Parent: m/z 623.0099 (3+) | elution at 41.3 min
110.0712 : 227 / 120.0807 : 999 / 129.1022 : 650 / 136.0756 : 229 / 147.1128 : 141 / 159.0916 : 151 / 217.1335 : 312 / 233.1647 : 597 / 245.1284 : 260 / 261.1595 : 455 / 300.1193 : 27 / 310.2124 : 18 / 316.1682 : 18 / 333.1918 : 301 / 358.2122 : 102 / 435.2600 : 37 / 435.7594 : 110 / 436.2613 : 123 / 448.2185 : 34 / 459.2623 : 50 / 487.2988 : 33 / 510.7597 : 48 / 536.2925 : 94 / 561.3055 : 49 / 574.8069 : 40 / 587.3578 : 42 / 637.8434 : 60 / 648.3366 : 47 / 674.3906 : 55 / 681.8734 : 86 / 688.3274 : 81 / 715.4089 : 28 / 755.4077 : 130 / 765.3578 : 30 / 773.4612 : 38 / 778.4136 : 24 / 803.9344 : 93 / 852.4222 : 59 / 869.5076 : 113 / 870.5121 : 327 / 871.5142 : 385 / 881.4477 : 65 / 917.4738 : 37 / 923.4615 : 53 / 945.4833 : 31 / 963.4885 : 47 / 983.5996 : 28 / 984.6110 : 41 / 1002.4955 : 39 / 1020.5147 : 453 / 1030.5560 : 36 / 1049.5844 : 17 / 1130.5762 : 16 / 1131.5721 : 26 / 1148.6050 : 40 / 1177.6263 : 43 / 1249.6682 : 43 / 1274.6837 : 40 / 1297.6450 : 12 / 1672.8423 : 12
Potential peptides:
  FLPFLTKPAGFSLDWK [99%]
Monoisotopic mass: 1866.0080 Da
Bond coverage: 12 of 15
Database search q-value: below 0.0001
Source protein: Sacsin (SACS, Q9NZJ4)
Species: Homo sapiens
Neutral mass: 1866.008 Da
Order not fixed by the main ion series: F1-L2, L5-T6, G10-F11
Assigned peaks: 120.0807 = F immonium, 129.1022 = y1-H2O, 147.1128 = y1, 159.0916 = W immonium, 217.1335 = internal PF-CO, 233.1647 = a2, 245.1284 = internal PF, 261.1595 = b2, 316.1682 = y2-NH3, 333.1918 = y2, 358.2122 = b3, 448.2185 = y3, 459.2623 = internal PFLT, 510.7597 = y9++, 536.2925 = y14+++, 561.3055 = y4, 574.8069 = y10++, 587.3578 = internal PFLTK, 648.3366 = y5, 681.8734 = y12++, 755.4077 = y13++, 803.9344 = y14++, 852.4222 = y7, 923.4615 = y8, 1002.4955 = y9-H2O, 1020.5147 = y9, 1131.5721 = y10-NH3, 1148.6050 = y10

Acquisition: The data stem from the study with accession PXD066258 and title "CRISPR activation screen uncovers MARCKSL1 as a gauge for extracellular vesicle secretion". Species sampled: Homo sapiens. The study asks how cells balance plasma membrane budding and late endosome fusion in extracellular vesicle release, following up a CRISPRa screen that identified MARCKSL1 as a regulator of CD63 surface display. These runs are gel bands from TurboID proximity biotinylation pull-downs used to find MARCKSL1 interaction partners in human cells. TurboID streptavidin pull-down gel bands; reduction, alkylation, in-gel trypsin digestion. The proteins underwent trypsin digestion. Tandem mass spectra were obtained by HCD.